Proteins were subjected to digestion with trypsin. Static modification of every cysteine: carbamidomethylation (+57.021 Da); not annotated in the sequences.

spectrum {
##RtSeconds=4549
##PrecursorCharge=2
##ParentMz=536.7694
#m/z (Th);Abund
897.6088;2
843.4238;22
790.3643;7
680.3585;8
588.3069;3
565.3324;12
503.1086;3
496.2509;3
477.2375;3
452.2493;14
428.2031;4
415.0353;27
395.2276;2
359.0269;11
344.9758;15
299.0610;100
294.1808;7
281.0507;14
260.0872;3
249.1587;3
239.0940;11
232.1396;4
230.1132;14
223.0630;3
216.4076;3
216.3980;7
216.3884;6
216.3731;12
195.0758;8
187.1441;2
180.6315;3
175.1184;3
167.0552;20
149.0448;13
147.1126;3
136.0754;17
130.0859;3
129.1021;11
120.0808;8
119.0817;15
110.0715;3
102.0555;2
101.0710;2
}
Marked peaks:
- 147.11: y1
- 294.18: y2
- 395.23: y3
- 452.25: y4
- 565.33: y5
- 680.36: y6
- 843.42: y7
- 230.11: b2
- 129.10: y1-H2O
- 130.09: y1-NH3
- 477.24: y8-H2O 2+
- 101.07: Imm-Q
- 120.08: Imm-F
- 136.08: Imm-Y
Leading candidate: TQYDIGTFK, confident, 99%
PTMs: none | Formula: C49H73N11O16 | Monoisotopic mass: 1071.5237 Da | Matched intensity: 29% | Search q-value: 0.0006 | Precursor neutral mass: 1071.524 Da | Order taken from the database: T1-Q2